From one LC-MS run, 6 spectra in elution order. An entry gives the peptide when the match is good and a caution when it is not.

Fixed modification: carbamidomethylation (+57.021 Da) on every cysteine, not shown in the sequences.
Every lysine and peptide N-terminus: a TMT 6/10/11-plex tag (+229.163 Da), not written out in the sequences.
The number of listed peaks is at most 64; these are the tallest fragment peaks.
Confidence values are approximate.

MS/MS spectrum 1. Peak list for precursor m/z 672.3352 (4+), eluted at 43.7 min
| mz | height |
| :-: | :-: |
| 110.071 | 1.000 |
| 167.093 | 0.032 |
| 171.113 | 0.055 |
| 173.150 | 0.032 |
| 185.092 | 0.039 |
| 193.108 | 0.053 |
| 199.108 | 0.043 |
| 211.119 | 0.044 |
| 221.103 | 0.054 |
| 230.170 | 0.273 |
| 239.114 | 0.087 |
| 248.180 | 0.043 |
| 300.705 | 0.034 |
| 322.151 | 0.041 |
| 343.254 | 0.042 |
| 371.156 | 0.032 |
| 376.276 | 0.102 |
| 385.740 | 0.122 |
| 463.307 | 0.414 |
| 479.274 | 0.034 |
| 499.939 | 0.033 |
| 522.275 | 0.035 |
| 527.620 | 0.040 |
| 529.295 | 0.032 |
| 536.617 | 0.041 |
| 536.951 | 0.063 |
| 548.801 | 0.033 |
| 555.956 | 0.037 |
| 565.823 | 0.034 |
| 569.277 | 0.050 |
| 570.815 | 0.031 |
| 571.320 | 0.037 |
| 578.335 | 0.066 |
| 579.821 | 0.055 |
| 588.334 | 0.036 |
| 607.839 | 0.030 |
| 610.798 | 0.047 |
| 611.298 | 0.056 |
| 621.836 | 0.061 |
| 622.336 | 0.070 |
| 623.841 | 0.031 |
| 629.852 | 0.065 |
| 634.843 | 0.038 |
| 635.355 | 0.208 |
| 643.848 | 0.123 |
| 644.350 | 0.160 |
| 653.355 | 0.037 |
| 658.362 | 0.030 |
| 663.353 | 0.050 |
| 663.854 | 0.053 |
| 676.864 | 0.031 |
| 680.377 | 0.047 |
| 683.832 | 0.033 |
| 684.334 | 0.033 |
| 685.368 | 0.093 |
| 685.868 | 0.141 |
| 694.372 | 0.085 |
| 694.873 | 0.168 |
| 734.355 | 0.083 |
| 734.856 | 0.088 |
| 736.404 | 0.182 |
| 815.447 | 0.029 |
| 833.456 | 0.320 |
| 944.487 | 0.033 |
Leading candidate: LTRTS(ph)GETTQTHTEPTGDSK selected as M+1
Conf.: 65%
Runners-up: LTRT(ph)SGETTQTHTEPTGDSK selected as M+1, 20%; LTRTSGET(ph)TQTHTEPTGDSK selected as M+1, 5%; LT(ph)RTSGETTQTHTEPTGDSK selected as M+1, 5%
Too few site-determining ions to place the modification firmly.
Peak identities for the first candidate:
110.07,imm(H)
171.11,internal-PT-CO
199.11,internal-PT
211.12,internal-TH-CO
221.10,internal-TH-H2O
230.17,whole tag
239.11,internal-TH
300.71,b3(2+)
343.25,b1
371.16,internal-PTGD
376.28,y1
385.74,b5-H3PO4(2+)
463.31,y2
529.30,b8-H3PO4(2+)
569.28,b8-H2O(2+)
578.34,y3
579.82,b9-H3PO4(2+)
635.36,y4
643.85,b10-H3PO4(2+)
644.35,b10-H3PO4(2+) isotope
683.83,b10-H2O(2+)
684.33,b10-H2O(2+) isotope
694.37,b11-H3PO4(2+)
694.87,b11-H3PO4(2+) isotope
734.36,b11-H2O(2+)
734.86,b11-H2O(2+) isotope
736.40,y5
815.45,y6-H2O
833.46,y6
944.49,y7-H2O

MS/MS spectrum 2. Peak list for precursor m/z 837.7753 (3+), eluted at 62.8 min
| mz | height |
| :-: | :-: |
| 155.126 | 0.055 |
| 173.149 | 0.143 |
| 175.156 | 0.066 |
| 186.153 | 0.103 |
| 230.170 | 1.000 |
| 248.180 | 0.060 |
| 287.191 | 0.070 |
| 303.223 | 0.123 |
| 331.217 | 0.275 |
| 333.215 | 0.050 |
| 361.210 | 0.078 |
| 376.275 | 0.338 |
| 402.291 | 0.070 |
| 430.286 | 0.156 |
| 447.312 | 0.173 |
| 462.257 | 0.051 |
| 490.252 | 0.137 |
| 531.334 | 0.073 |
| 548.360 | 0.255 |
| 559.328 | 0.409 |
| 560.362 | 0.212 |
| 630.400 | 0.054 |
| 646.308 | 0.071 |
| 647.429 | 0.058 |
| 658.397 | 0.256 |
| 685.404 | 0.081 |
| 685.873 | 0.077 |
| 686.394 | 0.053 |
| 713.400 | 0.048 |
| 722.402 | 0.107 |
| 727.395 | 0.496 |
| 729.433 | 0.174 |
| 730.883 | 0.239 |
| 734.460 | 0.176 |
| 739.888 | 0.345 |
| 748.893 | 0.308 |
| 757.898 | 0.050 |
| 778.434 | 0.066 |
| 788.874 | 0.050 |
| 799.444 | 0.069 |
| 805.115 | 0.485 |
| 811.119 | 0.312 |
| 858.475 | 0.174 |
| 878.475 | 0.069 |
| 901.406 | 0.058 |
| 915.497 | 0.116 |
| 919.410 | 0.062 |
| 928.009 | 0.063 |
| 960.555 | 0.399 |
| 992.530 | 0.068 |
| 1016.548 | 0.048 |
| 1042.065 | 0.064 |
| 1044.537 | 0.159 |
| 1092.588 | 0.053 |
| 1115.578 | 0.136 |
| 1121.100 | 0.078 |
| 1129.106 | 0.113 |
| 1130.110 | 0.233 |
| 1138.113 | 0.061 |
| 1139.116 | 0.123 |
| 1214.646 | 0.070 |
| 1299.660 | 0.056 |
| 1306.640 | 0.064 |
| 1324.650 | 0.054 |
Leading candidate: TVEVAEGEAVRT(ph)PQSVTAK selected as M+1
Conf.: 75%
Runners-up: TVEVAEGEAVRTPQ(deam)S(ph)VTAK, 20%
Peak identities for the first candidate:
230.17,whole tag
303.22,a1
331.22,b1
376.28,y1
402.29,a2
430.29,b2
447.31,y2
531.33,a3
548.36,y3
559.33,b3
630.40,y4-NH3
647.43,y4
658.40,b4
685.87,b11(2+)
727.40,b12-H3PO4(2+)
729.43,b5
734.46,y5
858.48,b6
915.50,b7
1016.55,a8
1044.54,b8
1115.58,b9
1214.65,b10

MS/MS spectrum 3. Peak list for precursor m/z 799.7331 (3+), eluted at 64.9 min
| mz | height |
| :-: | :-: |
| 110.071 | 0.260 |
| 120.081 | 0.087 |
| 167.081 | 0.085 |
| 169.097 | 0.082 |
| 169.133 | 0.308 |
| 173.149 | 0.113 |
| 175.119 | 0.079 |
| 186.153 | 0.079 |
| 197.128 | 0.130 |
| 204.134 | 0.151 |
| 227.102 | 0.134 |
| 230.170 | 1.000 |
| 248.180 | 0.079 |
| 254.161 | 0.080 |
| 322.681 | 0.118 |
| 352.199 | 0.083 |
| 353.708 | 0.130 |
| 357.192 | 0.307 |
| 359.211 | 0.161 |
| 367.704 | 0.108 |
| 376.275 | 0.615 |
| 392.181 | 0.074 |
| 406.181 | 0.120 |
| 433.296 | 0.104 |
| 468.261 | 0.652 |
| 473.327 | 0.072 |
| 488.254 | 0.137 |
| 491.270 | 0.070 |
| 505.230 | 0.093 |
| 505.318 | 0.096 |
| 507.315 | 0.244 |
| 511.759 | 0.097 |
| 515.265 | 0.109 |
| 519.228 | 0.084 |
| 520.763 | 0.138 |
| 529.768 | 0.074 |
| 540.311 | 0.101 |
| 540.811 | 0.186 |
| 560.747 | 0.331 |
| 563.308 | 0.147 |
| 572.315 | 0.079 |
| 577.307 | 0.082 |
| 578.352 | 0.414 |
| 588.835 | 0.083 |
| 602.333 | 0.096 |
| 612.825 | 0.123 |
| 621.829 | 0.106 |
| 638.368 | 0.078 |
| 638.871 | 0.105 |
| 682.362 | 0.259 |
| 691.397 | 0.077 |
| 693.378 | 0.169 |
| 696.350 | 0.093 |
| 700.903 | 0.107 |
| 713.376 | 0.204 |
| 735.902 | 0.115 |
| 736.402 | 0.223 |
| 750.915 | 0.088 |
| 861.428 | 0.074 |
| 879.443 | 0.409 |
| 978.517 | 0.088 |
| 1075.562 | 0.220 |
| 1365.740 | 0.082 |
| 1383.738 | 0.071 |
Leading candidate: EERSPQ(deam)T(ph)LAPVGEDAMK
Conf.: 50%
Runners-up: EERS(ph)PQTLAPVGEDAMK selected as M+1, 35%
Peak identities for the first candidate:
230.17,whole tag
254.16,y2(2+)
322.68,b3(2+)
357.19,b4-H2O(2+)
359.21,b1
376.28,y1
488.25,b2
507.32,y2
520.76,b7-H3PO4(2+)
529.77,y8-NH3(2+)
560.75,b7-H2O(2+)
577.31,b8-H3PO4(2+)
578.35,y3
612.83,b9-H3PO4(2+)
621.83,y10-NH3(2+)
693.38,y4
713.38,b4-H2O
861.43,y6-H2O
879.44,y6
978.52,y7
1075.56,y8

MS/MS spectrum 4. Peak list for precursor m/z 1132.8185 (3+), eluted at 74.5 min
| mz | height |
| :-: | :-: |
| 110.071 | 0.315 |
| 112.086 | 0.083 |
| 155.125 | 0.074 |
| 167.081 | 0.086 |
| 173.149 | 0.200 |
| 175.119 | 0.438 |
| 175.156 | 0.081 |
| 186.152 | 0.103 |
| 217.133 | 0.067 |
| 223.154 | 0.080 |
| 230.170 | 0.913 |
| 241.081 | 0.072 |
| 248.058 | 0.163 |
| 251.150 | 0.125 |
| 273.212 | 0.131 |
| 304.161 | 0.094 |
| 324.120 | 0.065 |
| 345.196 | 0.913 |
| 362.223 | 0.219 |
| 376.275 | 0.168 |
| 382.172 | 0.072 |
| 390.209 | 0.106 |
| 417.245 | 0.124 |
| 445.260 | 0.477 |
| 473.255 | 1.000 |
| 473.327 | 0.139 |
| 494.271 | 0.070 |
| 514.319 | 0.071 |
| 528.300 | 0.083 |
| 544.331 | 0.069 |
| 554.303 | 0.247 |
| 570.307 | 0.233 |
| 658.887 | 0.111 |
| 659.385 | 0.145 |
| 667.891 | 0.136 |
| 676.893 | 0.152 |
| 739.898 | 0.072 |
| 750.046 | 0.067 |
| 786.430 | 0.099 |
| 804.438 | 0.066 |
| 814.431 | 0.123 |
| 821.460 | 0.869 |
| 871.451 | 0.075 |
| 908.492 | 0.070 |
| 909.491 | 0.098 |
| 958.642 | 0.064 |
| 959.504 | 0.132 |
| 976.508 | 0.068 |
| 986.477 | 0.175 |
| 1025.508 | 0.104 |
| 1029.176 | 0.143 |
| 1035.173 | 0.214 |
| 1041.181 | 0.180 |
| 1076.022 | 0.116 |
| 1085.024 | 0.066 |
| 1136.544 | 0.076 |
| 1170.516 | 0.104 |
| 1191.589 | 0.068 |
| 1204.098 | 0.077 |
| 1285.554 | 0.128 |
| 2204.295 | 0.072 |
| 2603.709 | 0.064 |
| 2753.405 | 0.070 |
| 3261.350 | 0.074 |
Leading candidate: DQPPFGDS(ph)DDS(ph)VEADKS(ph)SPGIHLER
Conf.: 80%
Runners-up: DQPPFGDS(ph)DDS(ph)VEADKSS(ph)PGIHLER, 15%
Too few site-determining ions to place the modification firmly.
Peak identities for the first candidate:
110.07,imm(H)
112.09,imm(R-NH3)
175.12,y1
223.15,internal-IH-CO
230.17,whole tag
251.15,internal-IH
304.16,y2
345.20,b1
417.25,y3
445.26,a2
473.26,b2
544.33,internal-ADK
554.30,y4
570.31,b3
667.89,y10-H3PO4(2+)
786.43,a5
804.44,y7-NH3
814.43,b5
821.46,y7
871.45,b6
908.49,y8
986.48,b7
1170.52,b9-H3PO4
1285.55,b10-H3PO4

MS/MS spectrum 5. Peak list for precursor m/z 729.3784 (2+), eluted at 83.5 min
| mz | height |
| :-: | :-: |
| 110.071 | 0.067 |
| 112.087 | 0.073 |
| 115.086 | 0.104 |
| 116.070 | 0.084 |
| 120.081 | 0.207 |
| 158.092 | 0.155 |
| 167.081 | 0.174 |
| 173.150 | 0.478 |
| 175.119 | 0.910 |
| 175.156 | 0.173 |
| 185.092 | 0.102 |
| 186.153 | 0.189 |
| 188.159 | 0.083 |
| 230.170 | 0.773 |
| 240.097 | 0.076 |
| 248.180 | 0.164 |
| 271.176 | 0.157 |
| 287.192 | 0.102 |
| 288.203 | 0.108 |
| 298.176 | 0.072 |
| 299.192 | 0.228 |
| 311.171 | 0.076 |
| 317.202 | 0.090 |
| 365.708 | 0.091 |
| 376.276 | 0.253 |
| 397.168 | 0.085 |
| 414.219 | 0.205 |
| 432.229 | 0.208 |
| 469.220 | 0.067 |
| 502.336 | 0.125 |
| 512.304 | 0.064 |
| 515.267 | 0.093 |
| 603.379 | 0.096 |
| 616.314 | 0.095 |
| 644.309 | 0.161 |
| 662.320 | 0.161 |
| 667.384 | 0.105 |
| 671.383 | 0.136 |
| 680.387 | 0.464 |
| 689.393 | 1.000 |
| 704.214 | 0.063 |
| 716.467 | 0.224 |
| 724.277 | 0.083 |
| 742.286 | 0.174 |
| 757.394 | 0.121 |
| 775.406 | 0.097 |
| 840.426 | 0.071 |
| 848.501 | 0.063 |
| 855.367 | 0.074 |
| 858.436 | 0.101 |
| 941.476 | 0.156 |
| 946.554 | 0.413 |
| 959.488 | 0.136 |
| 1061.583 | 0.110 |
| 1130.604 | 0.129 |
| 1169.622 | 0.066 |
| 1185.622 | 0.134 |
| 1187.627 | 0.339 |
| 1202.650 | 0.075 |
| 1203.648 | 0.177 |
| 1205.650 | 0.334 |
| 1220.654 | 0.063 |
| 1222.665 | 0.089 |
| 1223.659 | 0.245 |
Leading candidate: S(ph)DTELTTLLR
Conf.: 99%
Peak identities:
112.09,imm(R-NH3)
158.09,y1-NH3
175.12,y1
230.17,whole tag
271.18,y2-NH3
288.20,y2
397.17,b1
414.22,b2-H3PO4
502.34,y4
515.27,b3-H3PO4
603.38,y5
644.31,b4-H3PO4
680.39,prec-H3PO4(2+)
716.47,y6
724.28,b4-H2O
742.29,b4
757.39,b5-H3PO4
855.37,b5
858.44,b6-H3PO4
946.55,y8
959.49,b7-H3PO4
1061.58,y9

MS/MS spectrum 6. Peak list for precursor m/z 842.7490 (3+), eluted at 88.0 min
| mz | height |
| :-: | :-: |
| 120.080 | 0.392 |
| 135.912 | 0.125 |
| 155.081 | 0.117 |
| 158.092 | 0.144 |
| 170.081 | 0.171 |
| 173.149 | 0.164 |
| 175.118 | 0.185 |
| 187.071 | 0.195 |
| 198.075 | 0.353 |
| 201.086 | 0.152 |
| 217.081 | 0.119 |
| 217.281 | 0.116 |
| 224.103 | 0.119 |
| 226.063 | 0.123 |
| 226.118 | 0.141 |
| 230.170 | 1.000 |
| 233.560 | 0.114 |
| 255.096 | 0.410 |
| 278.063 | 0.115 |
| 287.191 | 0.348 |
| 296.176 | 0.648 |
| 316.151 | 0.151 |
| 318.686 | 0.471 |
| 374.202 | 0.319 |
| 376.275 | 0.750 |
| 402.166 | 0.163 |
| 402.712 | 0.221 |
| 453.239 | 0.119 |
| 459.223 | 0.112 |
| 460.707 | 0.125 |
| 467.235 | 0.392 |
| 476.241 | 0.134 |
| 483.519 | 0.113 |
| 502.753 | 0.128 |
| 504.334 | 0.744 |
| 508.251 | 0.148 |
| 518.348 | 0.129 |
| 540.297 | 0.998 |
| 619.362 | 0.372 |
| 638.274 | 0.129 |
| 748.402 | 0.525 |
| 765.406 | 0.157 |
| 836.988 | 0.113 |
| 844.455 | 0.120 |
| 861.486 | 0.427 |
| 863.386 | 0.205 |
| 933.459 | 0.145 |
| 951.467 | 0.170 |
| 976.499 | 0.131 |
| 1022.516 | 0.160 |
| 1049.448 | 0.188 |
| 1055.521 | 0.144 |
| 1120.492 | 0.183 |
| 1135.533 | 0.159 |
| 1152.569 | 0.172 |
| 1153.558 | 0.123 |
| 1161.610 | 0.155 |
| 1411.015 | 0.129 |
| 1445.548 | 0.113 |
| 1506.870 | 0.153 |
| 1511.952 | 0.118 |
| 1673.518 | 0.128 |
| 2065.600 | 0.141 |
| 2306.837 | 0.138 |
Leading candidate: GPSS(ph)PQGEAMVTDVLEDQK
Conf.: 70%
Runners-up: GPS(ph)SPQGEAMVTDVLEDQK, 30%
Too few site-determining ions to place the modification firmly.
Peak identities for the first candidate:
230.17,whole tag
287.19,b1
316.15,internal-VTD
376.28,y1
504.33,y2
540.30,b4-H3PO4
619.36,y3
638.27,b4
748.40,y4
765.41,b6-H3PO4
844.46,y5-NH3
861.49,y5
863.39,b6
951.47,b8-H3PO4
1022.52,b9-H3PO4
1049.45,b8
1120.49,b9
1153.56,b10-H3PO4

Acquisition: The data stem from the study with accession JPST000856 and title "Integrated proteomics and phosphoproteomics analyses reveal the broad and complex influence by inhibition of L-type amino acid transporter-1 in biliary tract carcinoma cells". The analysed material came from Homo sapiens. Sample details: strain: HuCCT1; material: biliary tract cancer cells; extract: IMAC phosphopeptide enrichment. Proteins were proteolysed with trypsin. Tandem mass spectra were obtained on Q Exactive.